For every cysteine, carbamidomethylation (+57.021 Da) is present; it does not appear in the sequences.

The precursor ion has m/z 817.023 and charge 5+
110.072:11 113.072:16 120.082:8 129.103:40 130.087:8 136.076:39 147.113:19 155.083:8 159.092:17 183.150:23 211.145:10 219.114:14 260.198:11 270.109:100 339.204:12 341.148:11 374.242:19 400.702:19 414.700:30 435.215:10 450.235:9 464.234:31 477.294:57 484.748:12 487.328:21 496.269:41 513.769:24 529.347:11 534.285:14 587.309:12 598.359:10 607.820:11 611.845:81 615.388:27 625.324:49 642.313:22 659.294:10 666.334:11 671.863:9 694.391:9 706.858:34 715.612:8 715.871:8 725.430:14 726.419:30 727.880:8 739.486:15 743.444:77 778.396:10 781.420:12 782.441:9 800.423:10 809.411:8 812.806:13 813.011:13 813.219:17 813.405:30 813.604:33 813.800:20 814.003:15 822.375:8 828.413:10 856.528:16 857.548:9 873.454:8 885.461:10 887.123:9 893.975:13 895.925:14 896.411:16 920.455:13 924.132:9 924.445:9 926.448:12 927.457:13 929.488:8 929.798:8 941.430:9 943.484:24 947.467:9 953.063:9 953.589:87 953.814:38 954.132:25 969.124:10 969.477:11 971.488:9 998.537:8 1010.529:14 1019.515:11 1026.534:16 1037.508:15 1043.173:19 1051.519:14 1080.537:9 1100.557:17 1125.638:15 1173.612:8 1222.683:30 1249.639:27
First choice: GYRQHWVVFKETTLSYYK[Acetyl]SQDEAPGDPIQQLNLK
Match confidence: strong, 85%
Other contenders: GYRQHWVVFK[Acetyl]ETTLSYYKSQDEAPGDPIQQLNLK, very weak, 10%
Modifications: acetylation on K18 | Chemical formula: C186H278N48O56 | Protein: Fermitin family homolog 3 (FERMT3, Q86UX7) | Residues: 372-405 | Protein's organism: Homo sapiens | Residues whose order the peaks leave open: G1-H5, K10-E11, T12-L14, S15-A23, G25-D26
Peak assignments, taking the likeliest candidate: 110.07: imm H, 120.08: imm F, 129.10: y1-H2O, 130.09: y1-NH3, 136.08: imm Y, 147.11: y1, 155.08: PG internal, 159.09: imm W, 183.15: PI-CO internal, 211.15: PI internal, 260.20: y2, 270.11: PGD internal, 339.20: PIQ internal, 341.15: APGD internal, 374.24: y3, 414.70: b6^2, 464.23: b7^2, 477.29: y8^2, 487.33: y4, 513.77: b8^2, 587.31: b9^2, 598.36: y5-NH3, 611.85: y11^2, 615.39: y5, 642.31: b5, 694.39: PIQQLN internal, 706.86: b11-H2O^2, 715.87: b11^2, 726.42: y6-NH3, 743.44: y6, 813.41: precursor-H2O^5, 813.60: precursor-NH3^5, 813.80: precursor-NH3^5 M+1, 814.00: precursor-NH3^5 M+2, 856.53: y7, 873.45: b14^2, 927.46: b7, 953.59: y8, 953.81: b23^3, 998.54: a8, 1026.53: b8, 1125.64: y10, 1173.61: b9, 1222.68: y11

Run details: The biological material was derived from Homo sapiens. Proteolysis: trypsin. The data were collected using HCD fragmentation.